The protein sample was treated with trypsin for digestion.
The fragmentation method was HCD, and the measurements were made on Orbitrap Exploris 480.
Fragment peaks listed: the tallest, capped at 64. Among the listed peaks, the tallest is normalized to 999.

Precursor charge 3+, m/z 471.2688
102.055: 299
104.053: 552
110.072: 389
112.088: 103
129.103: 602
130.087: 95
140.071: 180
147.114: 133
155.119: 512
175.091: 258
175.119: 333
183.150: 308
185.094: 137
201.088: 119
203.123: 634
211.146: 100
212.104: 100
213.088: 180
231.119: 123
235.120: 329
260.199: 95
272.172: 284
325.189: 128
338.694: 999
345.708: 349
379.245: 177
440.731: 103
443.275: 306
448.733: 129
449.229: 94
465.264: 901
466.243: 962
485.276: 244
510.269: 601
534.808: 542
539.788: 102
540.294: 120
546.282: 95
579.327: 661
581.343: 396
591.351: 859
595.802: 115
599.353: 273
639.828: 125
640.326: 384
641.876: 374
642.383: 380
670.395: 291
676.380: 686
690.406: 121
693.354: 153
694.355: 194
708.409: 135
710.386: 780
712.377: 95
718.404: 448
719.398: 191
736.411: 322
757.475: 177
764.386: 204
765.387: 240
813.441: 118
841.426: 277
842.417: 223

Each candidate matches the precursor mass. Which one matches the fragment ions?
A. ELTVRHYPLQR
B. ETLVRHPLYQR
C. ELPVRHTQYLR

ETLVRHPLYQR, candidate B. Matched b and y ions by option: 9 for A, 12 for B and 3 for C.

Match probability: 0.99
Interpreted peaks:
ion	m/z
y1 +R	175.119
y3 +YQ	466.243
y4 +L	579.327
y5 +P	676.380
y5^2	338.694
y6 +H	813.441
y7^2 +R	485.276
y8^2 +V	534.808
y9^2 +L	591.351
y10^2 +T	641.876
b5	599.353
b6 +H	736.411
b2-H2O	213.088
b5-H2O	581.343
b6-H2O	718.404
a1	102.055
parent-H2O^3	465.264
PL-CO internal	183.150
PL internal	211.146
HP internal	235.120
immonium H	110.072
immonium R-NH3	112.088
y10^2 isotope	642.383